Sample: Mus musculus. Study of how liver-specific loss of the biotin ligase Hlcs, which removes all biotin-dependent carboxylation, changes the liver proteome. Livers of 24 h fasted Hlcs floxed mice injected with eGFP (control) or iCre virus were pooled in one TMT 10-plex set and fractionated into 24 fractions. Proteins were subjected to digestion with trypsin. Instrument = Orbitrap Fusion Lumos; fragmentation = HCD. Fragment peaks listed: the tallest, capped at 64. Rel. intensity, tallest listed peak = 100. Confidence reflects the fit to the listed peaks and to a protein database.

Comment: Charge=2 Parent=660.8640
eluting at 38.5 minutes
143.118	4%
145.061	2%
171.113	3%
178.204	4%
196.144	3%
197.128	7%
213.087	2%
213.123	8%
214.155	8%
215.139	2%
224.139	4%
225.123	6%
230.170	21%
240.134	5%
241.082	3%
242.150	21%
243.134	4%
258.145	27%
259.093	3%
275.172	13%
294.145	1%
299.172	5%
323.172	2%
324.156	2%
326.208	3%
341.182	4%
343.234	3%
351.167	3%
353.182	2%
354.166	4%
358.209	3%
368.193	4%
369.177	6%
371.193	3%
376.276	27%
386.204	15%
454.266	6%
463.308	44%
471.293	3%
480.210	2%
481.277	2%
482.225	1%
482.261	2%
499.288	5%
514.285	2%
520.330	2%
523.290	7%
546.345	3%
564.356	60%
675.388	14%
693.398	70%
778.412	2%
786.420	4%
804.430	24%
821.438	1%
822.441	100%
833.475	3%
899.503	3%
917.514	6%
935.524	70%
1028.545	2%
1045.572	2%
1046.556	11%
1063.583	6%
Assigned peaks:
y(1): 376.276
y(2): 463.308
y(3): 564.356
y(4): 693.398
y(5): 822.441
y(6): 935.524
y(7): 1063.583
b(2): 145.061
b(3): 258.145
b(4): 386.204
b(5): 499.288
y(3)-H2O: 546.345
y(4)-H2O: 675.388
y(5)-H2O: 804.430
y(6)-H2O: 917.514
y(7)-H2O: 1045.572
y(7)-NH3: 1046.556
y(7)-H2O++: 523.290
b(3)-H2O: 240.134
b(4)-H2O: 368.193
b(4)-NH3: 369.177
b(5)-H2O: 481.277
b(5)-NH3: 482.261
a(4): 358.209
a(5): 471.293
int GL-CO: 143.118
int GL: 171.113
int LQ-CO: 214.155
int LE-CO: 215.139
int LE-H2O: 225.123
int EE-H2O: 241.082
int LQ: 242.150
int LE: 243.134
int EE: 259.093
int GLQ: 299.172
int QLE-H2O: 353.182
int QLE: 371.193
cleaved tag: 230.170
Sequence: SGLQLEETSK[+229.1629] (almost certain, 99%)
Formula: C53[13C]4H98N13[15N]O21 | Theoretical neutral mass: 1319.7136 Da | Intensity explained: 87% | Cleavages seen: 8 of 9 | Species: Mus musculus